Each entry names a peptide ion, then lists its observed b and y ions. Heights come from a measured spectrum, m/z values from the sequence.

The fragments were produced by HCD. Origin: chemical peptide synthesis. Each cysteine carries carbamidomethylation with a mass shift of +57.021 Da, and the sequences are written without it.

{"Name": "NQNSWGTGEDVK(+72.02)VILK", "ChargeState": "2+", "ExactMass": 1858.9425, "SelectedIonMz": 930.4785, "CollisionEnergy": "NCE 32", "data": [[147.113, 23, "y1+"], [243.109, 100, "b2+"], [260.197, 31, "y2+"], [357.152, 19, "b3+"], [373.281, 17, "y3+"], [444.184, 21, "b4+"], [472.349, 21, "y4+"], [630.263, 11, "b5+"], [672.465, 11, "y5+"], [694.807, 5, "b12++"], [708.890, 2, "y12++"], [752.406, 1, "y13++"], [771.534, 11, "y6+"], [857.426, 2, "b15++"], [873.457, 1, "y15++"], [886.561, 9, "y7+"], [1015.603, 1, "y8+"], [1072.625, 19, "y9+"], [1173.672, 12, "y10+"], [1188.492, 2, "b11+"], [1230.694, 54, "y11+"], [1388.608, 1, "b12+"], [1416.773, 5, "y12+"], [1503.805, 14, "y13+"], [1617.848, 3, "y14+"], [1713.844, 1, "b15+"]]}

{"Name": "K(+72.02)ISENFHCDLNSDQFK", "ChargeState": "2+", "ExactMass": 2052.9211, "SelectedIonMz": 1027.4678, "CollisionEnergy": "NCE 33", "data": [[147.113, 75, "y1+"], [294.181, 62, "y2+"], [314.207, 100, "b2+"], [401.239, 60, "b3+"], [422.240, 45, "y3+"], [530.282, 19, "b4+"], [537.267, 38, "y4+"], [624.299, 35, "y5+"], [644.325, 35, "b5+"], [738.342, 30, "y6+"], [791.393, 21, "b6+"], [851.426, 54, "y7+"], [928.452, 37, "b7+"], [966.453, 52, "y8+"]]}

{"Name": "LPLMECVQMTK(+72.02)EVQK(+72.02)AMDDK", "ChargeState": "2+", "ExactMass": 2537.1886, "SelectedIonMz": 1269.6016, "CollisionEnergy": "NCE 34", "data": [[147.113, 27, "y1+"], [211.144, 100, "b2+"], [262.140, 44, "y2+"], [324.228, 34, "b3+"], [377.167, 26, "y3+"], [455.269, 15, "b4+"], [508.207, 26, "y4+"], [579.244, 65, "y5+"], [779.360, 58, "y6+"], [907.419, 30, "y7+"], [1006.487, 35, "y8+"], [1135.530, 17, "y9+"], [1335.646, 21, "y10+"], [1436.694, 19, "y11+"]]}

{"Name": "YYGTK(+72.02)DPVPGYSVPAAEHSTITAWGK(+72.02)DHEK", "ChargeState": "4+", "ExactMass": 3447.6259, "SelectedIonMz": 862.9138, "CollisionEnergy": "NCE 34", "data": [[147.113, 7, "y1+"], [276.155, 2, "y2+"], [327.134, 6, "b2+"], [343.163, 2, "b5++"], [384.155, 4, "b3+"], [400.677, 7, "b6++"], [413.214, 16, "y3+"], [449.203, 3, "b7++"], [485.203, 2, "b4+"], [486.233, 17, "y7++"], [528.241, 5, "y4+"], [685.319, 4, "b5+"], [728.357, 5, "y5+"], [785.379, 26, "y6+"], [791.386, 10, "y13++"], [800.346, 32, "b6+"], [818.396, 5, "y22+++"], [834.401, 4, "b15++"], [855.908, 4, "y14++"], [891.426, 5, "y15++"], [897.399, 6, "b7+"], [926.945, 4, "y16++"], [971.458, 23, "y7+"], [975.471, 100, "y17++"], [996.467, 40, "b8+"], [1025.005, 5, "y18++"], [1042.495, 14, "y8+"], [1068.521, 8, "y19++"], [1143.543, 21, "y9+"], [1150.053, 4, "y20++"], [1150.542, 11, "b10+"], [1178.564, 9, "y21++"], [1227.090, 31, "y22++"], [1256.627, 8, "y10+"], [1357.675, 8, "y11+"], [1444.707, 17, "y12+"], [1482.722, 4, "y26++"], [1581.766, 6, "y13+"], [1949.935, 7, "y17+"]]}

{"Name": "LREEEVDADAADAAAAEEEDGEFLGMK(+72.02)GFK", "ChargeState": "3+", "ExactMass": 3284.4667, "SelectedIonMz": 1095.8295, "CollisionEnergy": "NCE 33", "data": [[147.113, 23, "y1+"], [294.181, 9, "y2+"], [351.203, 38, "y3+"], [528.278, 7, "b4+"], [529.243, 18, "b9++"], [551.319, 45, "y4+"], [564.762, 28, "b10++"], [600.281, 15, "b11++"], [657.320, 9, "b5+"], [657.794, 48, "b12++"], [682.359, 14, "y5+"], [693.313, 26, "b13++"], [728.831, 11, "b14++"], [739.381, 100, "y6+"], [756.389, 28, "b6+"], [852.465, 41, "y7+"], [871.416, 39, "b7+"], [942.453, 27, "b8+"], [999.533, 40, "y8+"], [1057.480, 44, "b9+"], [1128.517, 32, "b10+"], [1185.597, 36, "y10+"], [1199.554, 22, "b11+"], [1300.624, 24, "y11+"], [1314.581, 45, "b12+"], [1385.618, 18, "b13+"], [1429.667, 28, "y12+"], [1456.655, 26, "b14+"], [1527.692, 18, "b15+"], [1558.709, 22, "y13+"], [1598.729, 9, "b16+"], [1687.752, 13, "y14+"]]}

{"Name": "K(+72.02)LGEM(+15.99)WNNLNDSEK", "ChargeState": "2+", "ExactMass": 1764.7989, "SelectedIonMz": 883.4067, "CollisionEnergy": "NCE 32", "data": [[147.113, 53, "y1+"], [276.155, 16, "y2+"], [314.207, 85, "b2+"], [363.187, 73, "y3+"], [371.229, 77, "b3+"], [467.217, 1, "y8++"], [478.214, 51, "y4+"], [500.271, 29, "b4+"], [531.240, 2, "b8++"], [587.782, 1, "b9++"], [592.257, 78, "y5+"], [647.307, 17, "b5+"], [698.296, 3, "y11++"], [705.341, 49, "y6+"], [726.807, 3, "y12++"], [783.349, 2, "y13++"], [819.384, 71, "y7+"], [833.386, 6, "b6+"], [933.427, 100, "y8+"], [947.429, 5, "b7+"], [1119.506, 69, "y9+"], [1174.556, 26, "b9+"], [1266.542, 22, "y10+"], [1288.599, 3, "b10+"], [1395.584, 10, "y11+"], [1452.606, 78, "y12+"], [1565.690, 11, "y13+"]]}

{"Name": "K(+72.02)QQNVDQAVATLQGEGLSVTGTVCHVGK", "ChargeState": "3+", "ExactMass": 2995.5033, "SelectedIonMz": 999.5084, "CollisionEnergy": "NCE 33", "data": [[147.113, 17, "y1+"], [204.134, 26, "y2+"], [303.203, 29, "y3+"], [329.182, 100, "b2+"], [335.680, 7, "b5++"], [393.193, 9, "b6++"], [440.262, 51, "y4+"], [457.222, 15, "b7++"], [457.241, 22, "b3+"], [492.741, 84, "b8++"], [542.275, 27, "b9++"], [571.283, 34, "b4+"], [577.794, 13, "b10++"], [657.845, 11, "y13++"], [670.352, 63, "b5+"], [785.379, 21, "b6+"], [814.907, 10, "y16++"], [857.430, 16, "y8+"], [913.437, 23, "b7+"], [984.474, 63, "b8+"], [1083.543, 28, "b9+"], [1154.580, 13, "b10+"], [1314.683, 17, "y13+"], [1500.748, 9, "y15+"]]}

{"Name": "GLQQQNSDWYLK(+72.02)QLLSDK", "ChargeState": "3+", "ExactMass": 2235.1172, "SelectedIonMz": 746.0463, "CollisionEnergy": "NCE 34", "data": [[147.113, 38, "y1+"], [171.113, 24, "b2+"], [262.140, 30, "y2+"], [299.171, 21, "b3+"], [349.172, 100, "y3+"], [427.230, 10, "b4+"], [452.261, 9, "y7++"], [462.256, 67, "y4+"], [508.803, 7, "y8++"], [555.289, 11, "b5+"], [575.340, 42, "y5+"], [703.398, 55, "y6+"], [756.363, 5, "b7+"], [871.390, 12, "b8+"], [903.515, 99, "y7+"], [1016.599, 80, "y8+"], [1057.470, 18, "b9+"], [1179.662, 33, "y9+"], [1220.533, 9, "b10+"], [1333.617, 7, "b11+"], [1365.741, 7, "y10+"]]}

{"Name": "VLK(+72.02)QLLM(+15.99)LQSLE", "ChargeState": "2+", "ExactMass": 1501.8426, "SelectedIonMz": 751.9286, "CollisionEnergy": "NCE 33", "data": [[148.060, 86, "y1+"], [213.160, 28, "b2+"], [261.145, 79, "y2+"], [348.177, 16, "y3+"], [384.255, 24, "b6++"], [413.276, 91, "b3+"], [457.773, 49, "b7++"], [476.235, 11, "y4+"], [541.334, 49, "b4+"], [621.860, 3, "b10++"], [654.419, 92, "b5+"], [702.394, 29, "y11++"], [767.503, 82, "b6+"], [914.538, 100, "b7+"], [1027.622, 24, "b8+"], [1155.681, 4, "b9+"]]}